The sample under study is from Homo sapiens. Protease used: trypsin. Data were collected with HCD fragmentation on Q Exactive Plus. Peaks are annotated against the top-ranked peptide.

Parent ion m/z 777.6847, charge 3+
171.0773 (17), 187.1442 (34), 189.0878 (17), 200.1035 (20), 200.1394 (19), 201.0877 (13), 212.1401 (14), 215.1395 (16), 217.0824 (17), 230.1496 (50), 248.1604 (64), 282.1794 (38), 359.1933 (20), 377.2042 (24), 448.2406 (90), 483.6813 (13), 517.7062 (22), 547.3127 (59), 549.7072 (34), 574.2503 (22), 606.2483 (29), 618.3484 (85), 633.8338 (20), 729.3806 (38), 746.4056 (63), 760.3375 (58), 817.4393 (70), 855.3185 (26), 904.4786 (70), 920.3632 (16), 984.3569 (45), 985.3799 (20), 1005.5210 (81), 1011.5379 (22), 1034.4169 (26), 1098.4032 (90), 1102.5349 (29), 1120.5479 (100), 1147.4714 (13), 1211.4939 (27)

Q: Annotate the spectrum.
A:
y2 +TK: 248.16
y3 +E: 377.20
y4 +A: 448.24
y5 +V: 547.31
y6 +A: 618.35
y7 +Q: 746.41
y8 +A: 817.44
y9 +S: 904.48
y10 +T: 1005.52
y11 +D: 1120.55
b2 +TK: 230.15
b7: 855.32
b8 +E: 984.36
b9 +N: 1098.40
b9^2: 549.71
b10 +I: 1211.49
b10^2: 606.25
y3-H2O: 359.19
y7-NH3: 729.38
y11-H2O: 1102.53
b2-H2O: 212.14
b8-CH4SO: 920.36
b8-H2O^2: 483.68
internal-TS-H2O: 171.08
internal-TS: 189.09
internal-AQ: 200.10
internal-AE: 201.09
internal-DT: 217.08

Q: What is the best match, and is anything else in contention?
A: TKSDM(ox)M(ox)EENIDTSAQAVAETK (prob. 99%)

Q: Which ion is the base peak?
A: The signal at m/z 1120.5479 is annotated y11: the last 11 residues (DTSAQAVAETK), charge 1+.

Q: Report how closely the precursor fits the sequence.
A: Calculation gives m/z 777.6824, hence an error of +3.0 ppm.

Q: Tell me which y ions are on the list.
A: y2, y3, y4, y5, y6, y7, y8, y9, y10 and y11.

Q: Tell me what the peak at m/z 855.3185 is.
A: That's b7 at m/z 855.3185, in other words the first 7 residues (TKSDMME), charge 1+.